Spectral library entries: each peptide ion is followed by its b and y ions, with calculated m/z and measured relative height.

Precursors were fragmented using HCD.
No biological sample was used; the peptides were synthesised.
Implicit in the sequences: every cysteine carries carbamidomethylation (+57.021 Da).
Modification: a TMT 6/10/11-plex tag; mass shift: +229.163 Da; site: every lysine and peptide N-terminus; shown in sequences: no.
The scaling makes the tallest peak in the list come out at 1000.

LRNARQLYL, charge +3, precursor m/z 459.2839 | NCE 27
132.102 1000 y1+
250.181 526 b2++
295.165 631 y2+
307.203 316 b3++
342.721 105 b4++
420.772 526 b5++
484.801 105 b6++
541.343 263 b7++
622.875 526 b8++
763.446 158 y6+
877.489 105 y7+

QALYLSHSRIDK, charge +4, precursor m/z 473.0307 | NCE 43
328.864 50 y6+++
357.875 10 y7+++
358.229 690 b1+
376.276 370 y1+
380.748 20 y4++
424.264 150 y5++
429.266 1000 b2+
466.940 20 b10+++
491.303 80 y2+
492.793 120 y6++
536.309 380 y7++
542.350 570 b3+
592.851 180 y8++
604.387 80 y3+
674.383 80 y9++
705.413 120 b4+

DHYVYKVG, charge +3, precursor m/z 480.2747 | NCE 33
175.108 40 y2+
241.632 150 b2++
323.163 560 b3++
345.197 90 b1+
372.698 230 b4++
482.256 1000 b2+
532.366 240 y3+
632.858 70 b6++
645.319 240 b3+
695.429 460 y4+
744.388 70 b4+
794.497 100 y5+

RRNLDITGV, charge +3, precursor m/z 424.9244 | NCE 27
118.086 230 y1+
175.108 310 y2+
276.155 40 y3+
328.711 20 b3++
385.253 20 b4++
389.239 20 y4+
442.767 710 b5++
499.309 160 b6++
549.833 290 b7++
578.343 1000 b8++

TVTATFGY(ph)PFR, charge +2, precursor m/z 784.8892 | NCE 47
175.119 1000 y1+
322.187 70 y2+
331.218 930 b1+
419.240 380 y3+
430.286 390 b2+
531.334 360 b3+
602.371 320 b4+
662.270 40 y4+
703.419 290 b5+
719.291 90 y5+
850.487 40 b6+
866.360 60 y6+
907.509 120 b7+
967.407 30 y7+
1038.444 20 y8+

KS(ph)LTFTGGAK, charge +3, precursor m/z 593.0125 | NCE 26
294.218 260 b1++
376.276 610 y1+
377.717 890 b2++
434.259 490 b3++
447.313 140 y2+
484.783 260 b4++
504.334 350 y3+
558.317 340 b5++
561.356 1000 y4+
608.841 120 b6++
637.352 70 b7++
662.403 900 y5+
665.862 90 b8++
809.472 710 y6+
910.520 590 y7+
1023.604 340 y8+

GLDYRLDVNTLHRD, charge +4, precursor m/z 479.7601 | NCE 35
134.045 10 y1+
214.106 180 y3++
270.648 50 y4++
287.192 50 b1+
290.146 140 y2+
321.172 30 y5++
400.276 90 b2+
417.737 70 b5++
427.205 940 y3+
427.728 10 y7++
467.913 50 y11+++
474.279 40 b6++
515.303 1000 b3+
531.793 990 b7++
540.289 330 y4+
581.327 280 b8++
638.348 510 b9++
641.337 170 y5+
688.872 110 b10++
755.379 50 y6+

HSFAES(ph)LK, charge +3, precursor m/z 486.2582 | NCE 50
184.118 250 b1++
227.634 200 b2++
301.168 20 b3++
367.229 830 b1+
376.276 1000 y1+
454.261 730 b2+
489.360 150 y2+
601.330 150 b3+
672.367 40 b4+

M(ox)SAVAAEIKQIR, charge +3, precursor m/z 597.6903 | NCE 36
175.119 1000 y1+
443.805 600 y5++
664.417 1000 y10++
707.933 800 y11++
752.434 200 b10++
773.519 200 y4+
1157.720 200 y8+

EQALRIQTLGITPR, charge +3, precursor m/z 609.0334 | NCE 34
175.119 411 y1+
272.172 344 y2+
328.708 22 y6++
359.213 300 b1+
373.219 156 y3+
414.250 567 b5++
470.793 56 b6++
486.303 89 y4+
487.271 211 b2+
534.822 156 b7++
543.325 622 y5+
558.308 533 b3+
577.854 67 y10++
585.346 300 b8++
634.396 78 y11++
641.888 178 b9++
656.409 333 y6+
669.914 167 y12++
670.398 1000 b10++
671.393 333 b4+
726.940 556 b11++
733.944 422 y13++
757.457 355 y7+
777.464 745 b12++
825.991 100 b13++
827.494 33 b5+
885.515 200 y8+
998.599 156 y9+

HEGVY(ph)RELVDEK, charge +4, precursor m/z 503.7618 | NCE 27
184.118 30 b1++
248.639 50 b2++
277.150 100 b3++
310.676 80 y3++
326.684 40 b4++
360.210 30 y4++
367.229 170 b1+
376.276 290 y1+
394.183 60 b7+++
431.878 310 b8+++
464.901 160 b9+++
487.251 110 y9+++
496.272 40 b2+
503.243 1000 b10+++
505.318 270 y2+
506.259 20 y10+++
526.250 20 b6++
546.257 100 b11+++
549.273 20 y11+++
553.293 40 b3+
559.324 20 y7++
590.771 60 b7++
620.345 430 y3+
647.313 340 b8++
680.839 130 y8++
696.847 170 b9++
719.414 50 y4+
730.373 70 y9++
754.361 130 b10++
758.884 80 y10++
823.405 10 y11++